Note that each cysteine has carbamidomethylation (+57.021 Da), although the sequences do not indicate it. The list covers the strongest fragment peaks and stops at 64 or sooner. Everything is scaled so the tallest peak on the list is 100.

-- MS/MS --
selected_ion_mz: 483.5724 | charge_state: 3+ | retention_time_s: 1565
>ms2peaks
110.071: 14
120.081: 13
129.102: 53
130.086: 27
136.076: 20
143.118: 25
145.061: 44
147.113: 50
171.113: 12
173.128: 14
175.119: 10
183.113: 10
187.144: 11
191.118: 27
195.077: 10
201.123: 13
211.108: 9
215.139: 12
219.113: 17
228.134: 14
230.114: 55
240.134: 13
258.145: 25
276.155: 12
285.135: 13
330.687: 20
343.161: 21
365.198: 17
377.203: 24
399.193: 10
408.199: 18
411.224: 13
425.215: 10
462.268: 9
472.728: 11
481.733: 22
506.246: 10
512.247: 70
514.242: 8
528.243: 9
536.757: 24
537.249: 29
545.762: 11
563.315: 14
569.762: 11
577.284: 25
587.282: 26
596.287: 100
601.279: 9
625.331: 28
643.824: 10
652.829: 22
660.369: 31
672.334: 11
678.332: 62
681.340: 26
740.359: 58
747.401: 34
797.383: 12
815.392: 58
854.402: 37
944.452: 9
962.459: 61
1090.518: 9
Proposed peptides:
1) SGLTQFHTAETEK (firm, 99%)
Elemental formula: C62H97N17O23 | Monoisotopic mass: 1447.6943 Da | Intensity explained: 65% | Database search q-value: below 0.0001 | Protein match: 2,3-bisphosphoglycerate-independent phosphoglycerate mutase (gpmI, A0AA86AP14) | Residues: 311-323 | Taxon: Sulfurospirillum multivorans | Precursor neutral mass: 1447.695 Da | Residues the ladder does not order: none
What each peak is:
| m/z | ion |
|---|---|
| 596.29 | y10++ |
| 678.33 | y6 |
| 962.46 | y8 |
| 815.39 | y7 |
| 230.11 | internal-TQ |
| 129.10 | y1-H2O |
| 147.11 | y1 |
| 145.06 | b2 |
| 537.25 | y9-NH3++ |
| 130.09 | y1-NH3 |
| 587.28 | b11++ |
| 681.34 | y12++ |
| 258.15 | b3 |
| 577.28 | y5 |
| 143.12 | internal-GL-CO |
| 377.20 | y3 |
| 536.76 | b10++ |
| 481.73 | y8++ |
| 652.83 | y11++ |
| 408.20 | y7++ |
| 110.07 | immonium H |
| 120.08 | immonium F |
| 240.13 | b3-H2O |
| 285.14 | internal-FH |
| 215.14 | internal-LT |
| 171.11 | internal-GL |
| 797.38 | y7-H2O |
| 276.16 | y2 |
| 545.76 | y9++ |
| 187.14 | internal-LT-CO |
| 472.73 | y8-H2O++ |
| 672.33 | y12-H2O++ |
| 506.25 | y4 |
| 643.82 | y11-H2O++ |
| 399.19 | y7-H2O++ |
| 944.45 | y8-H2O |
| 1090.52 | y9 |
| 528.24 | b10-NH3++ |
| 514.24 | internal-TQFH |
Likely also present: LNDISYSR, 2+, precursor 484.25. Ions: y1 175.12, b2 228.13, b3 343.16, y3 425.22, y4 512.25, y5 625.33, y6 740.36, y7 854.40

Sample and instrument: Species listed for the study: Sulfurospirillum multivorans and Sulfurospirillum cavolei NBRC 109482. Conditions of this sample: material: cells; extract: crude extract, short SDS gel cleanup. Digested with trypsin. Fragmentation: HCD; instrument: Orbitrap Fusion.